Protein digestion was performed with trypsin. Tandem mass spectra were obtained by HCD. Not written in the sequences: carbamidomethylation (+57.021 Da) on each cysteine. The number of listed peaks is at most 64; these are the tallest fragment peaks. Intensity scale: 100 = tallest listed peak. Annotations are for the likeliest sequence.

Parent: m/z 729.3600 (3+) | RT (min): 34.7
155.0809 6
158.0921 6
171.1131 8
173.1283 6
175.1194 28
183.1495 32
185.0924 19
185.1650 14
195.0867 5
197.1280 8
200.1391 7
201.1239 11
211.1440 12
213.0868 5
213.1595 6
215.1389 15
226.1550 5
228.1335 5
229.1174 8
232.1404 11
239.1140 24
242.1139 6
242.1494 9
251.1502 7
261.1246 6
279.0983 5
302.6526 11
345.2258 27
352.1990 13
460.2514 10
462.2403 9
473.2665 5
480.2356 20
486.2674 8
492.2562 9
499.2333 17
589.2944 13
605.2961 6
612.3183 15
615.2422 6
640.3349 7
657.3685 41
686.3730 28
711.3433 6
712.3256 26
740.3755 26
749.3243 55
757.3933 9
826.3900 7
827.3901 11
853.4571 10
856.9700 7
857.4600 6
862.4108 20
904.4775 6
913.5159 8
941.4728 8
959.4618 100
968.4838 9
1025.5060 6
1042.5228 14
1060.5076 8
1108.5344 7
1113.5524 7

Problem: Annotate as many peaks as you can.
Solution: 175.1194 is y(1) +R, 232.1404 is y(2) +G, 345.2258 is y(3) +I, 460.2514 is y(4) +D, 589.2944 is y(5) +E, 749.3243 is y(6) +C, 862.4108 is y(7) +I, 959.4618 is y(8) +P, 480.2356 is y(8) 2+, 1060.5076 is y(9) +T, 239.1140 is b(2) +TH, 352.1990 is b(3) +L, 499.2333 is b(4) +M[+15.9949], 612.3183 is b(5) +L, 740.3755 is b(6) +Q, 853.4571 is b(7) +L, 968.4838 is b(8) +D, 1025.5060 is b(9) +G, 158.0921 is y(1)-NH3, 1108.5344 is b(10)-H2O, 605.2961 is b(11)-H2O 2+, 171.1131 is int. IG, 183.1495 is int. PI-CO, 201.1239 is int. LD-CO, 211.1440 is int. PI, 229.1174 is int. LD, 242.1494 is int. LQ, 251.1502 is int. HL, 261.1246 is int. LM[+15.9949], 615.2422 is int. PICED

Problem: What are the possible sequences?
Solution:
  THLM[+15.9949]LQLDGTTPICEDIGR (99%)

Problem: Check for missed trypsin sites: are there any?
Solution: None present.

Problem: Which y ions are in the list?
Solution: y1, y2, y3, y4, y5, y6, y7, y8 and y9.